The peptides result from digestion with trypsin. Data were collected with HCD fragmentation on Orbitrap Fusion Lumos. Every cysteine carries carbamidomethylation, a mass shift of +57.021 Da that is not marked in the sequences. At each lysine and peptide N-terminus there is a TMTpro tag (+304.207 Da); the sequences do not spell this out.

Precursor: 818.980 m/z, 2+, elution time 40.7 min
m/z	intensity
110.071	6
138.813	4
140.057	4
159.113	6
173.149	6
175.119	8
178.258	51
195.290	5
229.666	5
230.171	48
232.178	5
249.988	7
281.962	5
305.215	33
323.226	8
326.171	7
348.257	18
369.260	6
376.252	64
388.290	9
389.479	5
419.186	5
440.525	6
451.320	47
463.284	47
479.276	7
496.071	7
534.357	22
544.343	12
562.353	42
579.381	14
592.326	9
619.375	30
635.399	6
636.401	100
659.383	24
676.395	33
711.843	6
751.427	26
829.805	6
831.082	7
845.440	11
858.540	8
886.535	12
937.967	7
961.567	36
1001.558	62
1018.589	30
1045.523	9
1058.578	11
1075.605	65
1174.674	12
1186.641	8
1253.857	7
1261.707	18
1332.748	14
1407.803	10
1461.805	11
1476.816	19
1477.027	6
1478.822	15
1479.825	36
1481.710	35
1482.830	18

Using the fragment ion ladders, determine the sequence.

The neutral mass calculated from the precursor m/z 818.980 and charge 2+ is 1635.945 Da.

y series, reading in from the C-terminus, initial value water plus a proton (19.018):
y1 451.320: +432.302 = K(+304.21)
y2 579.381: +128.061 = Q
y3 636.401: +57.020 = G
y4 751.427: +115.026 = D
y6 961.567: +210.140 = a gap that may be L/I + P (this step gives no order)
y7 1018.589: +57.022 = G
y8 1075.605: +57.016 = G
y9 1174.674: +99.069 = V
y10 1261.707: +87.033 = S
From the last y ion up to MH+: 375.25 = A with the terminal +304.21

Reading from the N-terminal end, the b series starts at a proton (1.007):
b1 376.252: +375.245 = A with the terminal +304.21
b2 463.284: +87.032 = S
b3 562.353: +99.069 = V
b4 619.375: +57.022 = G
b5 676.395: +57.020 = G
b7 886.535: +210.140 = a gap that may be L/I + P (this step gives no order)
b8 1001.558: +115.023 = D
b9 1058.578: +57.020 = G
b10 1186.641: +128.063 = Q
Between the last b ion and the whole peptide (MH+ - H2O): 432.30 = K(+304.21)

From these steps alone: ASVGG[210.140]DGQK.

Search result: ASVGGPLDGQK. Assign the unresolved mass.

210.140 Da is PL, whose residues add up to 210.137.
Whole peptide: calculated 1635.944 Da, measured 1635.945.

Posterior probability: 0.99
Fragment assignments: y1 = 451.320; y2 = 579.381; y3 = 636.401; y4 = 751.427; y6 = 961.567; y7 = 1018.589; y8 = 1075.605; y9 = 1174.674; y10 = 1261.707; b1 = 376.252; b2 = 463.284; b3 = 562.353; b4 = 619.375; b5 = 676.395; b7 = 886.535; b8 = 1001.558; b9 = 1058.578; b10 = 1186.641; b3-H2O = 544.343; a1 = 348.257; a3 = 534.357; a7 = 858.540; internal-PLD = 326.171; intact tag = 305.215